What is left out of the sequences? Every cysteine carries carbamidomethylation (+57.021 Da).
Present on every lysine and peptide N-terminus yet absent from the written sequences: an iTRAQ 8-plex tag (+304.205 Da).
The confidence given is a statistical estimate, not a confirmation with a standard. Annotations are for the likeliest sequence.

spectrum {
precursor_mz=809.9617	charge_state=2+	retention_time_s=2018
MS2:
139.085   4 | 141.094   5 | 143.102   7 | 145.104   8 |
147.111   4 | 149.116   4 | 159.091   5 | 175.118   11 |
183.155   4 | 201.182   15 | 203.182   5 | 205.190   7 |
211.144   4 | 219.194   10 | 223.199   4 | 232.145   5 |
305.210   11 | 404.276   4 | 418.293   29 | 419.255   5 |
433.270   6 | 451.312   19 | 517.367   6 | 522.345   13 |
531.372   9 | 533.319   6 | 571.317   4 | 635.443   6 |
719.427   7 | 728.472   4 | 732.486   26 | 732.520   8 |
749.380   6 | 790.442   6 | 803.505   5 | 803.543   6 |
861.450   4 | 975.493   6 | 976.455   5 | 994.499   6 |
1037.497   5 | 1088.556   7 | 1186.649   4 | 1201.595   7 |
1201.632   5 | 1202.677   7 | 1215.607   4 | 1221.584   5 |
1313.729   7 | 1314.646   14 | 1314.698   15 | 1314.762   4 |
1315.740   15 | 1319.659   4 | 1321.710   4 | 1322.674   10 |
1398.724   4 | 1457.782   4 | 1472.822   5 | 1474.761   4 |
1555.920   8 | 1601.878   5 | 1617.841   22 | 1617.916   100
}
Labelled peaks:
y1 +R	175.12
y2 +G	232.15
y5 +PIE	571.32
y10	1088.56
y11 +L	1201.63
b1 +L	418.29
b2 +L	531.37
intact tag	305.21
Proposed peptides:
* LLLSSETPIEGR 0.90
Molecular formula: C64[13C]7H123N18[15N]O23; Species: Felis catus; Neutral mass: 1617.909 Da; Residues whose order the peaks leave open: L3-T7, P8-E10

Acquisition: The specimen is from Felis catus. Enzymatic digestion was performed using trypsin. For these measurements the instrument was TripleTOF 5600.